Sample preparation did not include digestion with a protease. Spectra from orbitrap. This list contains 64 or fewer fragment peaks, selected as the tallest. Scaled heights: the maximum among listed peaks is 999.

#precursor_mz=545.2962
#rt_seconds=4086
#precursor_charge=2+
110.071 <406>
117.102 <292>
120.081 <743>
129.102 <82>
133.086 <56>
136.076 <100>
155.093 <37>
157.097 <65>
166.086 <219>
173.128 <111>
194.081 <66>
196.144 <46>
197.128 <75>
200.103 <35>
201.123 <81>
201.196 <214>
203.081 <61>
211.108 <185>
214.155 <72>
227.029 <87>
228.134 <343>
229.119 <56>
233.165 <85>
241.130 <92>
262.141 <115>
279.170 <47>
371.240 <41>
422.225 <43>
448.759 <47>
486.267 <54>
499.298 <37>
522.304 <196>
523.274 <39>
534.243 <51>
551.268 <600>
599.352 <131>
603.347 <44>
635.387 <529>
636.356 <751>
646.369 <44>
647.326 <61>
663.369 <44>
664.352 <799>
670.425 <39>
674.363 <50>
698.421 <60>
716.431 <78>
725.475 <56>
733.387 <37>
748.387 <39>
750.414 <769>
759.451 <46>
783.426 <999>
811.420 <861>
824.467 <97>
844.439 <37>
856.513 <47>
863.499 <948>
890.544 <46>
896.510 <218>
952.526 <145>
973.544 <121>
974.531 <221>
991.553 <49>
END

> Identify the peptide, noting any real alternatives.
HQREIFLF (0.99)

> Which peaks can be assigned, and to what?
- 166.086: y1+ +F
- 279.170: y2+ +L
- 824.467: y6+
- 952.526: y7+ +Q
- 422.225: b3+ +HQR
- 551.268: b4+ +E
- 664.352: b5+ +I
- 811.420: b6+ +F
- 534.243: b4-NH3+
- 647.326: b5-NH3+
- 523.274: a4+
- 636.356: a5+
- 783.426: a6+
- 110.071: immonium H
- 120.081: immonium F
Likely co-fragmented peptide: VQIDITRVF/2 at m/z 545.82, with b2+ 228.134, y4+ 522.304, y5+ 635.387, y6+ 750.414, y7+ 863.499, y8+ 991.553